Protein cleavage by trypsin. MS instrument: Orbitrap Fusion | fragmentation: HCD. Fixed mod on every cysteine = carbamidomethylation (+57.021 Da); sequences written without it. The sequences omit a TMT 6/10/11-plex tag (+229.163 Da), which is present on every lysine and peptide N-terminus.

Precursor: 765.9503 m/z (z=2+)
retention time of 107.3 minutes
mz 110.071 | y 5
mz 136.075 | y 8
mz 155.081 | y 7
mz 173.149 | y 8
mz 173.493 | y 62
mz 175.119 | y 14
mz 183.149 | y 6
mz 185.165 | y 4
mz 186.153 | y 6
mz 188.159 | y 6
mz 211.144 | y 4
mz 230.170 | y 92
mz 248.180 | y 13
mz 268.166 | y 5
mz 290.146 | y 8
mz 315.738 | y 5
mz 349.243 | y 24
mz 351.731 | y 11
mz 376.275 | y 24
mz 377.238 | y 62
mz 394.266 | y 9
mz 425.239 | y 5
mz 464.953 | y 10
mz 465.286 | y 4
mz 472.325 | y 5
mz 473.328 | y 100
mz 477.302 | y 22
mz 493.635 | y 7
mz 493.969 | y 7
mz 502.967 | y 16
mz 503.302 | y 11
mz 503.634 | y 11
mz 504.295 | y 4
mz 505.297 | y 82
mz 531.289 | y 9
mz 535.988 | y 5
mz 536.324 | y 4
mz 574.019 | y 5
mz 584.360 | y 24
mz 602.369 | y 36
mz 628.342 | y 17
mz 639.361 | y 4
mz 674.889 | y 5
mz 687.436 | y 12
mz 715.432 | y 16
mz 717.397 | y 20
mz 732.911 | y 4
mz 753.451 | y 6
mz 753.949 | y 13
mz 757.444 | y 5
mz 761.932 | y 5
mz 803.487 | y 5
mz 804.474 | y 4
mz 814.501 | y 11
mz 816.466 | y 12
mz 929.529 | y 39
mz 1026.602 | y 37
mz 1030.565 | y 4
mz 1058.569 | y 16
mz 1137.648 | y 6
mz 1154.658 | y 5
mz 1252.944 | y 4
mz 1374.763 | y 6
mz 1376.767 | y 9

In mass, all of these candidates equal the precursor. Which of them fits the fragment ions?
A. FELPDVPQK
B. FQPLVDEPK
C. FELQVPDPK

(B)
Looking at matched b and y ions, we get 3 for A, 13 for B and 5 for C.

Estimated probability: 99%
Fragment annotation: 183.149 -> int(PL-CO); 211.144 -> int(PL); 230.170 -> whole tag; 349.243 -> a1; 376.275 -> y1; 377.238 -> b1; 425.239 -> int(PLVD); 473.328 -> y2; 477.302 -> a2; 505.297 -> b2; 584.360 -> y3-H2O; 602.369 -> y3; 687.436 -> a4; 715.432 -> b4; 717.397 -> y4; 814.501 -> b5; 816.466 -> y5; 929.529 -> b6; 1026.602 -> y7; 1058.569 -> b7; 1154.658 -> y8